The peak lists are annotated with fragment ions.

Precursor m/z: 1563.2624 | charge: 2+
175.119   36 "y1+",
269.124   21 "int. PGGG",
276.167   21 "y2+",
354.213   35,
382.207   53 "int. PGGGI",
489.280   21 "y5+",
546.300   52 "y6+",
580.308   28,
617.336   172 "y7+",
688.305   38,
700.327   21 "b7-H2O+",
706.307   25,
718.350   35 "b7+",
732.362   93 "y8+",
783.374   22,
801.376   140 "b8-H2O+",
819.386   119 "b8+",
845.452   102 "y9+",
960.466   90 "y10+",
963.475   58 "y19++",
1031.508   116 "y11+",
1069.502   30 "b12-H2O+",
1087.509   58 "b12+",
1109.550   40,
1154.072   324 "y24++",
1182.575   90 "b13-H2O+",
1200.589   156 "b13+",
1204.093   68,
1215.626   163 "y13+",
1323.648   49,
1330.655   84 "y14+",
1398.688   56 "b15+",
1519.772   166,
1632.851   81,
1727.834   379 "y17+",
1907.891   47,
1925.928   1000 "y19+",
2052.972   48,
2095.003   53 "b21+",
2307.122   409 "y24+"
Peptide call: ILSDTGMTPGGGIPTPNWDALADIDAGGGVTR
Probability: 0.99
Mods: none
Theoretical neutral mass: 3124.5135 Da
Error: -1.0 ppm
Bonds covered: 16 of 31

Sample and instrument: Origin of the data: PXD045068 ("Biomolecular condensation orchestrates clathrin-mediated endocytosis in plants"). Species: Arabidopsis thaliana. Conditions of this sample: strain: PSB-D; material: cell suspension culture. Digested with trypsin. Acquired on Q Exactive.